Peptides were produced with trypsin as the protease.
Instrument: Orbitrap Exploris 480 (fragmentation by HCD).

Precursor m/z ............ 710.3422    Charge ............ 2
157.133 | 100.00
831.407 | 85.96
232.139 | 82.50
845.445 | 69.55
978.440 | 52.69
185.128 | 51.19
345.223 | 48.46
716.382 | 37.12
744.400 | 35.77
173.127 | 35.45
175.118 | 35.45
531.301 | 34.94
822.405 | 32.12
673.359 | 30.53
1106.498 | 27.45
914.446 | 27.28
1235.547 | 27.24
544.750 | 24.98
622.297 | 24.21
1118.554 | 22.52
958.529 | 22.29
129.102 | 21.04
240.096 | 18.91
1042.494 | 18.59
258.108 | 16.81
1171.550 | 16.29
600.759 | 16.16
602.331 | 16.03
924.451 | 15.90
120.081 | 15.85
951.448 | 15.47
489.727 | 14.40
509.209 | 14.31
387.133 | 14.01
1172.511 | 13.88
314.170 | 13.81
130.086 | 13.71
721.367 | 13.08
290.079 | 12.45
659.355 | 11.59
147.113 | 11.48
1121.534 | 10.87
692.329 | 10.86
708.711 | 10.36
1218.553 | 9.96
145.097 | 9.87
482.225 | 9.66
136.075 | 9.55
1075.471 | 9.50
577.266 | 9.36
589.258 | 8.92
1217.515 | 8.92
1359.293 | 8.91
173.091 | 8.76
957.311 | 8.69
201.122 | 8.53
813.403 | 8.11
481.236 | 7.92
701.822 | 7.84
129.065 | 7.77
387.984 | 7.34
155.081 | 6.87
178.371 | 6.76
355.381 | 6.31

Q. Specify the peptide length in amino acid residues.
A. 13 residues in total.

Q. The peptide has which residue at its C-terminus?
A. It is arginine (R).

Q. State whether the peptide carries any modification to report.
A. Yes, the peptide has carbamidomethylation on C4.

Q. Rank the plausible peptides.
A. ATEC[Carbamidomethyl]LTAAAQLDR
Confidence in the match: 90%
Lower-ranked matches: -

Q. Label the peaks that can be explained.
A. 175.118 -> y1, 602.331 -> y5, 673.359 -> y6, 744.400 -> y7, 845.445 -> y8, 958.529 -> y9, 1118.554 -> y10, 173.091 -> b2, 155.081 -> b2-H2O, 145.097 -> a2

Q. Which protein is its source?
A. Tetratricopeptide repeat protein 7 N-terminal domain-containing protein (ttc-7, H2KYB6), residues 940 to 952.

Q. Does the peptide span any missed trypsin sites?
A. Missed cleavages: none.